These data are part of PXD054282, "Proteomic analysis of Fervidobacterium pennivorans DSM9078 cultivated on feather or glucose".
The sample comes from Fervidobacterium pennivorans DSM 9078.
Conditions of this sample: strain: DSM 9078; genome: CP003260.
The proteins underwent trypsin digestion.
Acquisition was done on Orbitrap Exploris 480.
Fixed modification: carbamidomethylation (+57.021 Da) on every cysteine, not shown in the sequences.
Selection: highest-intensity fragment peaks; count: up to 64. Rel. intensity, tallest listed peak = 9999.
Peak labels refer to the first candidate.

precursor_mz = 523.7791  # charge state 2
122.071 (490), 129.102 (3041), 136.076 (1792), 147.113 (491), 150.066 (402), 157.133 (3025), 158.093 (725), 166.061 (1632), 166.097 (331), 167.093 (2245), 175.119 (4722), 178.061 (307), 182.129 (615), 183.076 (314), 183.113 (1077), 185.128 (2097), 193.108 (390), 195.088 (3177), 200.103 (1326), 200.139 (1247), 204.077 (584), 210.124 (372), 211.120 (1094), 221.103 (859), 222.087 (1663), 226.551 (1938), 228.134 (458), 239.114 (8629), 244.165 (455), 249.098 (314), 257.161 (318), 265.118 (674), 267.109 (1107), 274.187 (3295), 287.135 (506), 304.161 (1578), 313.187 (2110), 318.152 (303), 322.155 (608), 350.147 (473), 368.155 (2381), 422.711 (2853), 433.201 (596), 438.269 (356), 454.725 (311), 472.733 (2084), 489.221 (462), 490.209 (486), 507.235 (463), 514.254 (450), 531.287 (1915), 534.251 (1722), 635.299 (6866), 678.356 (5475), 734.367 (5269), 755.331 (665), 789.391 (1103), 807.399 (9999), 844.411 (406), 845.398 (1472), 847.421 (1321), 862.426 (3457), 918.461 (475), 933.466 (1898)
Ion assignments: 147.11 is y1 +K, 847.42 is y7, 918.46 is y8 +A, 200.14 is b2 +KA, 129.10 is y1-H2O, 182.13 is b2-H2O, 183.11 is b2-NH3
Possible sequences:
#1 KAPETLMEK | 90%
Monoisotopic mass: 1045.5478 Da
Precursor mass error: -3.9 ppm
Share of listed intensity explained: 8%
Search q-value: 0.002
From protein: Domain HDIG-containing protein (Ferpe_0948, H9UC15)
Residues: 92-100
Order not fixed by the main ion series: P3-E8